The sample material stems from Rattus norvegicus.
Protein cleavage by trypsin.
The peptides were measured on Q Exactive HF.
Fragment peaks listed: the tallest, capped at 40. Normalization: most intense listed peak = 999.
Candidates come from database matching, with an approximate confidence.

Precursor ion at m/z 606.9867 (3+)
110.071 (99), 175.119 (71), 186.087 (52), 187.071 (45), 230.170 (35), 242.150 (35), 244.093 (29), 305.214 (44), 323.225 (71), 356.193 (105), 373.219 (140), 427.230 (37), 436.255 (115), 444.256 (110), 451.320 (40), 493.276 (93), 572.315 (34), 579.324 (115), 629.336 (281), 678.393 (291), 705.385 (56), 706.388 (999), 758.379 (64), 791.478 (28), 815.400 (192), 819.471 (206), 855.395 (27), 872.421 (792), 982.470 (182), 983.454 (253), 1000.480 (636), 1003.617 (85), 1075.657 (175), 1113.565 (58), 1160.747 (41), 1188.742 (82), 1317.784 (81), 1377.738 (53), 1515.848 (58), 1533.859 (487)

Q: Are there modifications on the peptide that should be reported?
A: Yes, this peptide has a TMTpro tag on the N-terminus.

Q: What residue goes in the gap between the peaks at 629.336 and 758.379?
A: Gap of 129.043 observed, consistent with residue mass 129.043 for glutamate (E).

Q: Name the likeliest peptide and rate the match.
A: (+304.21)-MGNVIQGGEGQAPTR
Est. probability: 0.99

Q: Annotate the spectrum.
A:
ion	m/z
y1	175.119
int(QG)	186.087
int(GE)	187.071
int(IQ)	242.150
int(GGE)	244.093
whole tag	305.214
y3-NH3	356.193
y3	373.219
y4-NH3	427.230
b1	436.255
y4	444.256
b2	493.276
y5	572.315
a3	579.324
y6	629.336
a4	678.393
b4	706.388
y7	758.379
a5	791.478
y8	815.400
b5	819.471
y9-NH3	855.395
y9	872.421
y10-H2O	982.470
y10-NH3	983.454
y10	1000.480
y11	1113.565

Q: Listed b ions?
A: b1, b2, b4 and b5.

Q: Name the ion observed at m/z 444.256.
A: The ion y4 accounts for m/z 444.256: the last 4 residues (APTR), charge 1+.

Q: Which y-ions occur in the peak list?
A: y1, y3, y4, y5, y6, y7, y8, y9, y10 and y11.

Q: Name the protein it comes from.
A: Acetyl-CoA acetyltransferase, mitochondrial (Acat1, P17764), residues 88 to 102.